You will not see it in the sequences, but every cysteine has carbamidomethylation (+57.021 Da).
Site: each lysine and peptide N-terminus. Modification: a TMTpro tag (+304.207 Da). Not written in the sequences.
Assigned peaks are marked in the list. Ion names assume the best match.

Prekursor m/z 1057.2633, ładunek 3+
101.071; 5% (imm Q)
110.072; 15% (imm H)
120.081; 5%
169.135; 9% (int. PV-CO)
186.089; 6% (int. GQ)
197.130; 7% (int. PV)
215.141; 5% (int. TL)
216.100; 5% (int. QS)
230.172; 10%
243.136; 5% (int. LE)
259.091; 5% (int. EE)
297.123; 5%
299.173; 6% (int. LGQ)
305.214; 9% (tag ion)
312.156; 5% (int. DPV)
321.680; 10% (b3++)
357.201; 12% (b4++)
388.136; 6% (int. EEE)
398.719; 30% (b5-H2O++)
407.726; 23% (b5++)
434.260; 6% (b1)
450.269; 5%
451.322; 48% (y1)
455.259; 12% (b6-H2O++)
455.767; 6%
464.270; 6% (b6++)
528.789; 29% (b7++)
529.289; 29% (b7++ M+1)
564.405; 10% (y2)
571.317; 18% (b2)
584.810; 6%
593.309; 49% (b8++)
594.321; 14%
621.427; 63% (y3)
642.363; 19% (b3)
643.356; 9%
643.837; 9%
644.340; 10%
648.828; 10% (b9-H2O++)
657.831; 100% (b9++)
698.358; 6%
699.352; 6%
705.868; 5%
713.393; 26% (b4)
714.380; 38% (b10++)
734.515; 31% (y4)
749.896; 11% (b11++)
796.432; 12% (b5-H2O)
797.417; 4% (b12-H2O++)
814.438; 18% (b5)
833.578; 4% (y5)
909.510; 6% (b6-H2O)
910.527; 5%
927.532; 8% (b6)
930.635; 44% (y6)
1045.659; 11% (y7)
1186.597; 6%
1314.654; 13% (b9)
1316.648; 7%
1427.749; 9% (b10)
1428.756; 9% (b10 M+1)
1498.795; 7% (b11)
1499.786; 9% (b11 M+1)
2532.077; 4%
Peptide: EHAATLEEELALGQQSLDPVLGLK
Certainty: 99%
Alternative assignments: none found
Formula: C128[13C]14H235N31[15N]4O45 | Calculated monoisotopic mass: 3168.7527 Da | Precursor error: +4.8 ppm | Matched intensity: 88% | Cleavages seen: 18 of 23 | From protein: Protein O-linked-mannose beta-1,4-N-acetylglucosaminyltransferase 2 (Pomgnt2, Q8BW41) | Location: 27-50 | Taxon: Mus musculus | Neutral mass: 3168.768 Da | Residues whose order the peaks leave open: L12-L17

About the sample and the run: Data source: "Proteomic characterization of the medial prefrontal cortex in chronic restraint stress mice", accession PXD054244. The sample was obtained from Mus musculus. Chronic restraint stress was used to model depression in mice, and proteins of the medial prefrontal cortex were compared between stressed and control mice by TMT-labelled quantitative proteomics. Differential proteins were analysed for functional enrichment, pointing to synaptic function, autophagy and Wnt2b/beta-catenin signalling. The sample: material: medial prefrontal cortex. The peptides come from proteins digested with trypsin. MS used: Orbitrap Fusion Lumos.